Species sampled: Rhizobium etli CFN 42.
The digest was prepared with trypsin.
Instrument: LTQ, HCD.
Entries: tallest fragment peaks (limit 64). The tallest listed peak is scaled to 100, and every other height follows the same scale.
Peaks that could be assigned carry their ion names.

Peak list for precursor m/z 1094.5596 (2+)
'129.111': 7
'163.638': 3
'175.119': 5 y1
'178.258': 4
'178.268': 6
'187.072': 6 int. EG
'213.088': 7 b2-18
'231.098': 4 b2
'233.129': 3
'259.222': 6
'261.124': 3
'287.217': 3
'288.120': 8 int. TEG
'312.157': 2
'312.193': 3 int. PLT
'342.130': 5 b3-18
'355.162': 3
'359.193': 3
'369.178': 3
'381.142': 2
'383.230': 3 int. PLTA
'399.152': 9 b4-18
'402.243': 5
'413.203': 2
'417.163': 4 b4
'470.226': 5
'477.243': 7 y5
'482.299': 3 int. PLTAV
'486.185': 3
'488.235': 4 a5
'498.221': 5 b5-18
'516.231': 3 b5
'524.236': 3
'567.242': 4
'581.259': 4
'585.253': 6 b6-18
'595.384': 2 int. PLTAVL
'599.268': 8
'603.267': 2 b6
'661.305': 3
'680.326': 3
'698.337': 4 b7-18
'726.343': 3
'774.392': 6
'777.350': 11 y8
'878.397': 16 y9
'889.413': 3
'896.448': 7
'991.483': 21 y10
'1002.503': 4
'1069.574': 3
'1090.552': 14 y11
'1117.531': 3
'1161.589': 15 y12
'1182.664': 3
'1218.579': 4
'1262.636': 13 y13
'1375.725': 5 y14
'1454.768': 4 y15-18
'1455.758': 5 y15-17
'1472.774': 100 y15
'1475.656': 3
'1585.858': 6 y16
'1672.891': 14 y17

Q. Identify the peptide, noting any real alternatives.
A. ETEGVSLPLTAVLTGNEGSSAR (confidence 0.99)

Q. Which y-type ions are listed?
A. y1, y5, y8, y9, y10, y11, y12, y13, y14, y15, y16 and y17.

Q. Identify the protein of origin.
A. HlyD family secretion protein (RHE_CH03298, Q2K524), residues 316 to 337.